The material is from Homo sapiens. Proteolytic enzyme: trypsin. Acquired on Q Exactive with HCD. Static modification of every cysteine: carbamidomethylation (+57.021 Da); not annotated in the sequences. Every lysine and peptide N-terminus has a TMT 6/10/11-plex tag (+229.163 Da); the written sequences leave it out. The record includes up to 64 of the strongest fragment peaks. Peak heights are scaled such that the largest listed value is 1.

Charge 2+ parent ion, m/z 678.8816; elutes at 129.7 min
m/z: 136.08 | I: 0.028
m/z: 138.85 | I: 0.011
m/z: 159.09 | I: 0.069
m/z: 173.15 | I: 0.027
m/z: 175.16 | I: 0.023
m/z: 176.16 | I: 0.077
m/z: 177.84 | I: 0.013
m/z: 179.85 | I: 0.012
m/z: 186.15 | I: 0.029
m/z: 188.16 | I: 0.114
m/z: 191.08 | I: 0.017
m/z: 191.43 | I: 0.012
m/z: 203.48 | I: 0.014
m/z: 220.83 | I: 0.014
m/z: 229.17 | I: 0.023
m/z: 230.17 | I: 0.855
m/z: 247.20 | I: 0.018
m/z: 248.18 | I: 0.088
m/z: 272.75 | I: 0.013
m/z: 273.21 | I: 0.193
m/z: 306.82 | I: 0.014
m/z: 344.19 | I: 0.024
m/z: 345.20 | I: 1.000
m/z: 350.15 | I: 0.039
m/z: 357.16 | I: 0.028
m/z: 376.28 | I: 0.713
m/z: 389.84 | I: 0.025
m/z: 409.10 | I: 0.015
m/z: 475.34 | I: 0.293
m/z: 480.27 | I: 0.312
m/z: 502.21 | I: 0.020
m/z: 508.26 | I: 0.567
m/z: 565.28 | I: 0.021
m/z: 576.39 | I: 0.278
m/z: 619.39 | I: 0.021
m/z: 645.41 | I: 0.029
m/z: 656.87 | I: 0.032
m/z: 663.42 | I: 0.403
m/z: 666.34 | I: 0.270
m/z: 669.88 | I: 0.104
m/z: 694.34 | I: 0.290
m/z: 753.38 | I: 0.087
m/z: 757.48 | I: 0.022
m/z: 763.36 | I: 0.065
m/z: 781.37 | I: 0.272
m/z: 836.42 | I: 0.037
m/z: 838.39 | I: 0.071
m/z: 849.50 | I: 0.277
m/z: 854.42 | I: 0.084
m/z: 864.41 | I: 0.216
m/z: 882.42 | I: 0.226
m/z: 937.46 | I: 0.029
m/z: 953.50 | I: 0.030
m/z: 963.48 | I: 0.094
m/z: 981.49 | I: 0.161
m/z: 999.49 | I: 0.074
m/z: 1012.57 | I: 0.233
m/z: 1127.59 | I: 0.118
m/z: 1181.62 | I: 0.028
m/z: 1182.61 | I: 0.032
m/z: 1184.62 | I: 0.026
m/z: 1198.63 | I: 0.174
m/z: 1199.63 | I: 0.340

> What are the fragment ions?
376.28 [y1 +K], 475.34 [y2 +V], 576.39 [y3 +T], 663.42 [y4 +S], 849.50 [y5 +W], 1012.57 [y6 +Y], 345.20 [b1 +D], 508.26 [b2 +Y], 694.34 [b3 +W], 781.37 [b4 +S], 882.42 [b5 +T], 981.49 [b6 +V], 645.41 [y4-H2O], 763.36 [b4-H2O], 864.41 [b5-H2O], 963.48 [b6-H2O], 480.27 [a2], 666.34 [a3], 753.38 [a4], 854.42 [a5], 953.50 [a6], 669.88 [parent-H2O²⁺], 350.15 [int. YW], 136.08 [Imm-Y], 159.09 [Imm-W], 230.17 [tag ion]

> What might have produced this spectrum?
DYWSTVK (99%)

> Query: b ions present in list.
b1, b2, b3, b4, b5 and b6.

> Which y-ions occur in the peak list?
y1, y2, y3, y4, y5 and y6.

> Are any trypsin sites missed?
None.